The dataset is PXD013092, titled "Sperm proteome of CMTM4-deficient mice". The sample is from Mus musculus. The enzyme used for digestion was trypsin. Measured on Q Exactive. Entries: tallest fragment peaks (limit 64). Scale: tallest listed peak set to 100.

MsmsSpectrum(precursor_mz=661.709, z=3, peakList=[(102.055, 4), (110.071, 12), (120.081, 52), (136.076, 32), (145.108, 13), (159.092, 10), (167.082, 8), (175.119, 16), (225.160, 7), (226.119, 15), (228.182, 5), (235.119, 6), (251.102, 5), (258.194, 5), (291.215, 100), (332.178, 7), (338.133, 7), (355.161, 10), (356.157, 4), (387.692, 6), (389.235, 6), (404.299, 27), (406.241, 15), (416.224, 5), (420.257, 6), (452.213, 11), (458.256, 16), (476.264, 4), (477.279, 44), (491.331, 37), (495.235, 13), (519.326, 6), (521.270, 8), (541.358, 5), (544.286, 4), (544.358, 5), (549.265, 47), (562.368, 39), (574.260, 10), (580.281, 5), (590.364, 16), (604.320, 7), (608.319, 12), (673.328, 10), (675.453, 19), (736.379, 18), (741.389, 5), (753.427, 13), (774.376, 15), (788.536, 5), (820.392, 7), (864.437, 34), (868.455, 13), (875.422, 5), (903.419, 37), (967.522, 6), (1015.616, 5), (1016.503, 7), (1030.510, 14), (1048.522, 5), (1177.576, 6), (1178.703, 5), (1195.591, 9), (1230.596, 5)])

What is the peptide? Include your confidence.
(ac)-AFPHLQQPSFLLASLK(itraq4)
ID confidence: 0.99
Also possible: none found

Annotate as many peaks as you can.
  110.07 immonium H
  120.08 immonium F
  145.11 whole tag
  226.12 int(QP)
  235.12 int(PH)
  291.22 y1+
  404.30 y2+
  476.26 int(PHLQ)
  491.33 y3+
  495.24 b4+
  544.36 y4-H2O+
  562.37 y4+
  604.32 int(PHLQQ)
  608.32 b5+
  675.45 y5+
  736.38 b6+
  788.54 y6+
  864.44 b7+
  1030.51 b9-H2O+
  1048.52 b9+
  1177.58 b10-H2O+
  1195.59 b10+

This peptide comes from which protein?
Sphingomyelin phosphodiesterase 4 (Smpd4, Q6ZPR5), residues 2 to 17.

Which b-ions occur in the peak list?
b4, b5, b6, b7, b9 and b10.

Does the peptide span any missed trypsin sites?
Count: 0.